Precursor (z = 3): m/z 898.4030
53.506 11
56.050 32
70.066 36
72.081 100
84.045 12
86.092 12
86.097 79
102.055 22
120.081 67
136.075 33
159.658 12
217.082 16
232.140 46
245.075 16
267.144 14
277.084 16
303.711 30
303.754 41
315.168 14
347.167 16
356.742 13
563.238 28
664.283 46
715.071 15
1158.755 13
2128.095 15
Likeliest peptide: EPFFQLGEVTDEM(ox)VDYLTSEDGR (60%); else another sequence or form (40%)
Fragment ions:
- y2, 232.140
- y3, 347.167
- y5, 563.238
- y6, 664.283
- a1, 102.055
- int(TD), 217.082
- int(DE), 245.075
- int(EM(ox)), 277.084
- imm P, 70.066
- imm V, 72.081
- imm E-H2O, 84.045
- imm L/I, 86.097
- imm F, 120.081
- imm Y, 136.075

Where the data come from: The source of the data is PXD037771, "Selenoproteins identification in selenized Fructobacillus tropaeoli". The sample analysed here came from Fructobacillus tropaeoli. Proteolysis: trypsin. Mass spectrometer: Q Exactive HF. Fragmentation method: HCD.